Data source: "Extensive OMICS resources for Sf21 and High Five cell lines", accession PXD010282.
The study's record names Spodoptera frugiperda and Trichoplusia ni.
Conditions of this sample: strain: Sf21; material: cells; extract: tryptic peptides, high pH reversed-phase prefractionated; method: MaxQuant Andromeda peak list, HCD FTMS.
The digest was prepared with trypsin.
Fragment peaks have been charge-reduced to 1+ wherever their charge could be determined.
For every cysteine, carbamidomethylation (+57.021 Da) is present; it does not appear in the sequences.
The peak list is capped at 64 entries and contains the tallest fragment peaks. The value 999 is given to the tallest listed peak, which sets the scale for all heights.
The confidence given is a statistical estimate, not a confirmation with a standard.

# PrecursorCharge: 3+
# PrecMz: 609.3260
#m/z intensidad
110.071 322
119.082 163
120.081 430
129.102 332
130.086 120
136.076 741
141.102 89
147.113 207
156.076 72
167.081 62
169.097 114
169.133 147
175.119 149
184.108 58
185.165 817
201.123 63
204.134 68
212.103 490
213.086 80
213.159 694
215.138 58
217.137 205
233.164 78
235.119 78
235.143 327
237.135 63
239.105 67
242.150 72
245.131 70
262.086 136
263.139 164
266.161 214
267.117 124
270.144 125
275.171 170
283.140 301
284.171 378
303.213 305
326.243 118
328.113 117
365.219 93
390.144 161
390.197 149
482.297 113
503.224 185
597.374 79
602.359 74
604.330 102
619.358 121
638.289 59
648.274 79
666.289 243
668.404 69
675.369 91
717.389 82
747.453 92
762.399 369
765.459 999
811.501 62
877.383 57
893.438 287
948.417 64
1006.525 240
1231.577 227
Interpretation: TCQLYPNALPATLVHK
Certainty: secure, 99%
Mods: only the fixed ones
Precursor mass error: +0.3 ppm
Matched intensity: 41%
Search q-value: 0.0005
Order taken from the database: T1-C2, P6-N7, T12-V14
Fragment annotation: immonium H 110.07, y1-H2O 129.10, y1-NH3 130.09, immonium Y 136.08, y1 147.11, b2 262.09, y2-H2O 266.16, PAT internal 270.14, PNA internal 283.14, y2 284.17, b3 390.14, PATLV internal 482.30, b4 503.22, y5 597.37, PATLVH internal 619.36, b5-H2O 648.27, b5 666.29, y6 668.40, y7-H2O 747.45, y7 765.46, b7 877.38, b8 948.42